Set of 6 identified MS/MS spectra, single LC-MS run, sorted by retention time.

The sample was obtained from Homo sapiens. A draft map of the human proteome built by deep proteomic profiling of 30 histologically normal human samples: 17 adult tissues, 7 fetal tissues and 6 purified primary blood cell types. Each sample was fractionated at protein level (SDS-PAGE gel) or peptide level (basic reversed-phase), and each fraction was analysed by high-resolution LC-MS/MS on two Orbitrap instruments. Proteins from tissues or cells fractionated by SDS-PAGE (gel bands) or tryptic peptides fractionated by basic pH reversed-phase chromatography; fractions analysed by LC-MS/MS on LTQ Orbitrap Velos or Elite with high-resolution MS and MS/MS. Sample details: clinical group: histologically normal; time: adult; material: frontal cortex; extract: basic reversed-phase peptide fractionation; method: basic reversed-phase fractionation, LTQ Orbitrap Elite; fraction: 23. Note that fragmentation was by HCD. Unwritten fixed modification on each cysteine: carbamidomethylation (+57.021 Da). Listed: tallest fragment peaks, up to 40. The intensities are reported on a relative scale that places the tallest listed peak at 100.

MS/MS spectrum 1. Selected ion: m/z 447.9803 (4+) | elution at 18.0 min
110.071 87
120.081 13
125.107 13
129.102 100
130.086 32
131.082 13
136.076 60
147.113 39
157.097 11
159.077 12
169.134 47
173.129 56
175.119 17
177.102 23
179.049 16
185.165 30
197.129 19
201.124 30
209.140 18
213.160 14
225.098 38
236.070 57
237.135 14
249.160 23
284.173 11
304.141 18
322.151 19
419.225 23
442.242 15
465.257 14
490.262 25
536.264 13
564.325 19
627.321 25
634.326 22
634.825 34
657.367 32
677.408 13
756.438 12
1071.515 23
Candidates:
  LSPSHPVSQTQHASGQK (prob. 0.90)
Calculated mass: 1787.8915 Da
Matched intensity: 50%
Protein match: Rhomboid domain-containing protein 2 (RHBDD2, Q6NTF9)
Measured neutral mass: 1787.892 Da
Labelled peaks:
m/z 110.071: immonium H
m/z 129.102: y1-H2O
m/z 130.086: y1-NH3
m/z 147.113: y1
m/z 173.129: a2
m/z 201.124: b2
m/z 304.141: internal PSH-H2O
m/z 322.151: internal PSH
m/z 419.225: y4
m/z 490.262: y5
m/z 536.264: y10^2
m/z 627.321: y6
m/z 634.326: y12^2
m/z 634.825: y12^2+i
m/z 1071.515: y10

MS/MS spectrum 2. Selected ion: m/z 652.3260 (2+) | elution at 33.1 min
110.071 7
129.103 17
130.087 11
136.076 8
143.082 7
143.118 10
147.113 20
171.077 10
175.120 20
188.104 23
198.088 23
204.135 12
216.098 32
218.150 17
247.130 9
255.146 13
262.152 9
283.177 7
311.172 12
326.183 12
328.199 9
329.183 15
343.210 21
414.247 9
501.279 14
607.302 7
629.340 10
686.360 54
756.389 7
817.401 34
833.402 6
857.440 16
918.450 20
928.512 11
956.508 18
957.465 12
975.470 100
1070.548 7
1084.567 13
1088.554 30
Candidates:
  NTLGTMGQSAPAR (prob. 0.99)
Calculated mass: 1302.6350 Da
Matched intensity: 65%
Protein match: Protein turtle homolog B (IGSF9B, Q9UPX0)
Measured neutral mass: 1302.637 Da
Labelled peaks:
m/z 175.120: y1
m/z 188.104: a2
m/z 198.088: b2-H2O
m/z 216.098: b2
m/z 311.172: b3-H2O
m/z 326.183: y3-NH3
m/z 329.183: b3
m/z 343.210: y3
m/z 414.247: y4
m/z 501.279: y5
m/z 629.340: y6
m/z 686.360: y7
m/z 817.401: y8
m/z 918.450: y9
m/z 957.465: y10-H2O
m/z 975.470: y10
m/z 1070.548: y11-H2O
m/z 1088.554: y11

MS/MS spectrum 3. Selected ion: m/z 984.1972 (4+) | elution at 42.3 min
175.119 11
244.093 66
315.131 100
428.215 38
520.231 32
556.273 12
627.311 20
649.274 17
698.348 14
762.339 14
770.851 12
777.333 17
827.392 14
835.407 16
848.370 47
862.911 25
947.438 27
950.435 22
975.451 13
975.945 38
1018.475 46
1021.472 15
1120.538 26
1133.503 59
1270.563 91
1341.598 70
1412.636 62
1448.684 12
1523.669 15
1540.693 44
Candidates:
  ETEKMSPEDRAKCFEKNEAIQAAHDAVAQEGQCR (prob. 0.90)
Calculated mass: 3932.7840 Da
Matched intensity: 86%
Protein match: Ubiquitin carboxyl-terminal hydrolase isozyme L1 (UCHL1, P09936)
Measured neutral mass: 3932.760 Da
Labelled peaks:
m/z 175.119: y1
m/z 244.093: internal NE
m/z 315.131: internal NEA
m/z 428.215: internal NEAI
m/z 520.231: y4
m/z 649.274: y5
m/z 762.339: y14-NH3^2
m/z 770.851: y14^2
m/z 777.333: y6
m/z 827.392: y15^2
m/z 848.370: y7
m/z 862.911: y16^2
m/z 947.438: y8
m/z 975.451: b16-NH3^2
m/z 975.945: y18-NH3^2
m/z 1018.475: y9
m/z 1133.503: y10
m/z 1270.563: y11
m/z 1341.598: y12
m/z 1412.636: y13
m/z 1523.669: y14-NH3
m/z 1540.693: y14

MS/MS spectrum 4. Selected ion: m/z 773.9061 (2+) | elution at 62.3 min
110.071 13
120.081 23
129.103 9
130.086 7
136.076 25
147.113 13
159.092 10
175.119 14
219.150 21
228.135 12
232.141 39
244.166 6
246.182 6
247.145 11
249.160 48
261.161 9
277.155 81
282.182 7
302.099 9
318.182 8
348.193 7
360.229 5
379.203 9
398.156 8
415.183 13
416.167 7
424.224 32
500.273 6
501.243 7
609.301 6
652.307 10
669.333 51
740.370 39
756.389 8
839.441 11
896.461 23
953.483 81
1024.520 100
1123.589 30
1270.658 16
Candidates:
  YLFVAGGVAPAGPDGR (prob. 0.99)
Calculated mass: 1545.7940 Da
Matched intensity: 83%
Protein match: Kelch repeat and BTB domain-containing protein 11 (KBTBD11, O94819)
Measured neutral mass: 1545.798 Da
Labelled peaks:
m/z 120.081: immonium F
m/z 136.076: immonium Y
m/z 175.119: y1
m/z 219.150: internal FV-CO
m/z 228.135: internal VAG
m/z 232.141: y2
m/z 247.145: internal FV
m/z 249.160: a2
m/z 261.161: internal LF
m/z 277.155: b2
m/z 318.182: internal FVA
m/z 360.229: internal LFV
m/z 424.224: b3
m/z 501.243: y5
m/z 652.307: y7-NH3
m/z 669.333: y7
m/z 740.370: y8
m/z 839.441: y9
m/z 896.461: y10
m/z 953.483: y11
m/z 1024.520: y12
m/z 1123.589: y13
m/z 1270.658: y14

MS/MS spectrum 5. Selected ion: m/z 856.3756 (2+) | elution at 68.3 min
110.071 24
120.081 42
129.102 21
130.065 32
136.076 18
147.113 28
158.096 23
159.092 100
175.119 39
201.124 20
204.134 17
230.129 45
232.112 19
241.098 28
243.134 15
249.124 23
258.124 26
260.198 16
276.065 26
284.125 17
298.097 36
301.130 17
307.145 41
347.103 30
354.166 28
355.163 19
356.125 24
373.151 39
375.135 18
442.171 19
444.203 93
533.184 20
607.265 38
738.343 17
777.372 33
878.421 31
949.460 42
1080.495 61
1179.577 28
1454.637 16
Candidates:
  WADCVMATGLYHCK (prob. 0.99)
Calculated mass: 1710.7317 Da
Matched intensity: 68%
Protein match: Claudin-11 (CLDN11, O75508)
Measured neutral mass: 1710.737 Da
Labelled peaks:
m/z 110.071: immonium H
m/z 129.102: y1-H2O
m/z 136.076: immonium Y
m/z 147.113: y1
m/z 159.092: immonium W
m/z 230.129: a2
m/z 258.124: b2
m/z 276.065: internal DC
m/z 298.097: internal HC
m/z 301.130: internal YH
m/z 307.145: y2
m/z 347.103: internal ADC
m/z 373.151: b3
m/z 375.135: internal DCV
m/z 444.203: y3
m/z 533.184: b4
m/z 607.265: y4
m/z 777.372: y6
m/z 878.421: y7
m/z 949.460: y8
m/z 1080.495: y9
m/z 1179.577: y10
m/z 1454.637: y12

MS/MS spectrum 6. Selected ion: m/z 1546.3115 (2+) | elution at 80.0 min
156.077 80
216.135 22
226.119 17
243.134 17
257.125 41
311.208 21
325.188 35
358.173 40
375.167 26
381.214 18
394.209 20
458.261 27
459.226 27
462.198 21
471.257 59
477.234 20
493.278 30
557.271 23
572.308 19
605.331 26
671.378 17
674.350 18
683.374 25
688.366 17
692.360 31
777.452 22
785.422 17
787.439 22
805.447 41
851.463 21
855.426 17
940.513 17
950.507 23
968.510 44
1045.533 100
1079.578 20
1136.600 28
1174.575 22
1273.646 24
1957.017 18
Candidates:
  SKLEFSIYPAPQVSTAVVEPYNSILTTH (prob. 0.99)
Calculated mass: 3090.5914 Da
Matched intensity: 83%
Measured neutral mass: 3090.608 Da
Labelled peaks:
m/z 156.077: y1
m/z 216.135: b2
m/z 226.119: internal PQ
m/z 243.134: internal LE
m/z 257.125: y2
m/z 311.208: b3-H2O
m/z 325.188: internal PQV
m/z 358.173: y3
m/z 375.167: internal PYN
m/z 394.209: internal PAPQ
m/z 458.261: b4
m/z 462.198: internal PYNS
m/z 471.257: y4
m/z 477.234: internal LEFS
m/z 493.278: internal PAPQV
m/z 605.331: b5
m/z 671.378: y6
m/z 674.350: b6-H2O
m/z 688.366: internal PYNSIL
m/z 692.360: b6
m/z 777.452: a7
m/z 785.422: y7
m/z 787.439: b7-H2O
m/z 805.447: b7
m/z 940.513: a8
m/z 950.507: b8-H2O
m/z 968.510: b8
m/z 1045.533: y9
m/z 1136.600: b10
m/z 1174.575: y10
m/z 1273.646: y11